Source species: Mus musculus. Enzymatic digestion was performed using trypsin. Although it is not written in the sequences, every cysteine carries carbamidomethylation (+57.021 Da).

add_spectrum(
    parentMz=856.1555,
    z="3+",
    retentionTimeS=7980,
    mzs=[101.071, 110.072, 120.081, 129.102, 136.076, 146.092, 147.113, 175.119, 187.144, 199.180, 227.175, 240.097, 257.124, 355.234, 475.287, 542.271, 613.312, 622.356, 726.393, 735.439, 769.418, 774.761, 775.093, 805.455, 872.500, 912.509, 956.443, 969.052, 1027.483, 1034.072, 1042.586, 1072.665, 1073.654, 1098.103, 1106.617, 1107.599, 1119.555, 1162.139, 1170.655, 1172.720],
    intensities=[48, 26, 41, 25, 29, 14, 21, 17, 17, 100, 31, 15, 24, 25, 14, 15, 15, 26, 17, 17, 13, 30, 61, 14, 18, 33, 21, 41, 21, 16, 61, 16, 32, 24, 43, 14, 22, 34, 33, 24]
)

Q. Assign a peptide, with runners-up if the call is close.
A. LIQQFLTLRPDQQLHIFNTLK
Match probability: 0.99

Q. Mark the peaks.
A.
147.113  y1
475.287  y4
622.356  y5
735.439  y6
872.500  y7
912.509  y15++
969.052  y16++
1042.586  y17++
1106.617  y18++
1170.655  y19++
227.175  b2
355.234  b3
129.102  y1-H2O
1034.072  y17-NH3++
1098.103  y18-NH3++
1162.139  y19-NH3++
199.180  a2
257.124  QQ internal
101.071  imm(Q)
110.072  imm(H)
120.081  imm(F)

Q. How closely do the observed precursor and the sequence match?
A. Error in ppm: +0.6 (calculated m/z 856.1550).